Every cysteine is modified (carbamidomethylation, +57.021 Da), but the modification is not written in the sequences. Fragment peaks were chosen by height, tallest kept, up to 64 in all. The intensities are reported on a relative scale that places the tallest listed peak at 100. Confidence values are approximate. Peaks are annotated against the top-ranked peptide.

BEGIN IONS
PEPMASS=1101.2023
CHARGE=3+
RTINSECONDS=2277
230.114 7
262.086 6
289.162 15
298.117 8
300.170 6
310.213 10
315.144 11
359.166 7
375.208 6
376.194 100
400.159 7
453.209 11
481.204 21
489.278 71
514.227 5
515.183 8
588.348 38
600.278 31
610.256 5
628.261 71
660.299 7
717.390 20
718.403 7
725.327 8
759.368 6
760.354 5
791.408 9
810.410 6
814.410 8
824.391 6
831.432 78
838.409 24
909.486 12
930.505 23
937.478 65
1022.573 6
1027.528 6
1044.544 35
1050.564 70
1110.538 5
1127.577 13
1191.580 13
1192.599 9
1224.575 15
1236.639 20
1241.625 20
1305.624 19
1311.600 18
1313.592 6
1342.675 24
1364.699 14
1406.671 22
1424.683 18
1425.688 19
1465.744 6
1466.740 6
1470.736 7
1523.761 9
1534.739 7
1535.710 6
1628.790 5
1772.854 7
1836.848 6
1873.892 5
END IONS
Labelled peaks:
y3 376.194
y7 831.432
y4 489.278
b9 1050.564
b8 937.478
y5 588.348
y9 1044.544
b7 838.409
y12-CH4SO 1342.675
y8 930.505
y12 1406.671
b4 481.204
y6 717.390
y11-CH4SO 1241.625
b10 1236.639
y11 1305.624
y2 289.162
b11 1364.699
y10-CH4SO 1127.577
y10 1191.580
a8 909.486
a4 453.209
int WQ 315.144
int PLV 310.213
y7-NH3 814.410
b6 725.327
y26-H2O++ 1470.736
y3-NH3 359.166
int QT 230.114
y17-CH4SO 1772.854
y13 1534.739
int DHF 400.159
y17 1836.848
int NM[+15.9949] 262.086
b12 13C 1466.740
a9 1022.573
b12 1465.744
int IW 300.170
a7 810.410
y15-CH4SO 1628.790
b5-H2O 610.256
y18-CH4SO 1873.892
Best match: LDDHFPLVIWQTGSGTQTNM[+15.9949]NVNEVISNR
ID confidence: 0.99
Modifications: oxidation on M20
Elemental formula: C142H221N41O48S
Monoisotopic mass: 3300.5833 Da
Error: +0.5 ppm

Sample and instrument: Sample species: Trichuris suis. The study characterises N-glycans of the porcine whipworm Trichuris suis and tests their recognition by lectins, C-reactive protein and infected pig sera using a natural glycan microarray. The deposited LC-MS/MS run is a proteomic identification of a selected SDS-PAGE gel band from worm material. Digestion of the proteins employed trypsin. The peptides were measured on Q Exactive.